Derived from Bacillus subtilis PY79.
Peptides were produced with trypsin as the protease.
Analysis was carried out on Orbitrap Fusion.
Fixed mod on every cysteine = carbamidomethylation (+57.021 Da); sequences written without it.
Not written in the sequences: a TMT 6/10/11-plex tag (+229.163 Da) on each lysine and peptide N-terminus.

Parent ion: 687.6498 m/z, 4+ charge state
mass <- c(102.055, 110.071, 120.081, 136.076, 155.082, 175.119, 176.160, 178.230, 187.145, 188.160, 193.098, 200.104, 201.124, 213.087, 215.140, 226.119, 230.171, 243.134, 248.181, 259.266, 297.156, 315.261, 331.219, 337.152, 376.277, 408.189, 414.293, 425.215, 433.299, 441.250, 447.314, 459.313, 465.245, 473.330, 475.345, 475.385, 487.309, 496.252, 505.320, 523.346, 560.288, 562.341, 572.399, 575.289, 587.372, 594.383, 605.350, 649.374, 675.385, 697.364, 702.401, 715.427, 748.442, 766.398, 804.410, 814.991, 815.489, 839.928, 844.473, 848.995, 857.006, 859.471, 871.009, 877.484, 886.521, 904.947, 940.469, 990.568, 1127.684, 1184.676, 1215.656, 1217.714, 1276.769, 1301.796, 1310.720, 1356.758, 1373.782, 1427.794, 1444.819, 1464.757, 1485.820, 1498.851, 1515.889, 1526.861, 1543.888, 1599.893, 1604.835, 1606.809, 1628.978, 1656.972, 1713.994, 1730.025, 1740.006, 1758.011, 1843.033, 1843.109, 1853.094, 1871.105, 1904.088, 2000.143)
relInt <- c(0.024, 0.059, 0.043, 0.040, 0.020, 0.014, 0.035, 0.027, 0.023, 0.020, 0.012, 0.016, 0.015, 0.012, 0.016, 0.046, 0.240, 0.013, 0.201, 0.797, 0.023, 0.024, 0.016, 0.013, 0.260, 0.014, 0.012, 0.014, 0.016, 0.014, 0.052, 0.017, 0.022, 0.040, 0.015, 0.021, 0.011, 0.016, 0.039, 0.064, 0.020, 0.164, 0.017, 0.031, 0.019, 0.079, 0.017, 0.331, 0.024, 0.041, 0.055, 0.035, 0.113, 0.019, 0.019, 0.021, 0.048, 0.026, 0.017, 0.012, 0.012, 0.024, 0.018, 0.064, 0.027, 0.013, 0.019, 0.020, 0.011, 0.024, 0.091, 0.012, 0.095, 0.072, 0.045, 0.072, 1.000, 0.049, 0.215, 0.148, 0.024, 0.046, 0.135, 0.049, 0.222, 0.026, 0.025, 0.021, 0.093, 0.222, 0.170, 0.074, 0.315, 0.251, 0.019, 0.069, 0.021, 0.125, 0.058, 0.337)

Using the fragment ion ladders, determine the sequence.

Taking the precursor at m/z 687.6498 with its charge of 4+, we get a neutral mass of 2746.570 Da.

From the C-terminus, the y series, with water plus one proton (19.018) as its origin:
y1 376.277: +357.259 = K(+229.16)
y2 505.320: +129.043 = E
y3 562.341: +57.021 = G
y4 649.374: +87.033 = S
y5 748.442: +99.068 = V
y6 877.484: +129.042 = E
y7 990.568: +113.084 = L/I
What remains between the final y ion and the whole peptide (MH+)? 1757.01 = an unread stretch

b ions, from the N-terminus, starting at a proton (1.007):
b1 331.219: +330.212 = T with the terminal +229.16
b 715.427: +384.208 = an unread stretch
b 844.473: +129.046 = E
b 1373.782: +529.309 = an unread stretch
b 1444.819: +71.037 = A
b 1543.888: +99.069 = V
b 1656.972: +113.084 = L/I
b 1758.011: +101.039 = T
b 1871.105: +113.094 = L/I
b 2000.143: +129.038 = E

Together the steps give T[384.208 Da]E[529.309 Da]AVLTLEVSGEK, with each open stretch written as its mass. L is written for L/I.

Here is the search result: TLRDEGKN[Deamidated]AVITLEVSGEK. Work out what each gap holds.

384.208: LRD, 384.212 by calculation
529.309: GK[TMT6plex]N[Deamidated], 529.306 by calculation
The peptide's calculated mass is 2746.569 Da.

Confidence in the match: secure, 98%
Identified fragments: 102.06 -> imm. E, 187.15 -> internal IT-CO, 215.14 -> internal IT, 230.17 -> cleaved tag, 243.13 -> internal LE, 331.22 -> b1, 376.28 -> y1, 487.31 -> y2-H2O, 505.32 -> y2, 562.34 -> y3, 649.37 -> y4, 715.43 -> b4, 748.44 -> y5, 844.47 -> b5, 859.47 -> y6-H2O, 871.01 -> b12-NH3 2+, 877.48 -> y6, 990.57 -> y7, 1356.76 -> b8-NH3, 1373.78 -> b8, 1427.79 -> b9-NH3, 1444.82 -> b9, 1515.89 -> a10, 1526.86 -> b10-NH3, 1543.89 -> b10, 1628.98 -> a11, 1656.97 -> b11, 1730.03 -> a12, 1740.01 -> b12-H2O, 1758.01 -> b12, 1843.11 -> a13, 1853.09 -> b13-H2O, 1871.11 -> b13, 2000.14 -> b14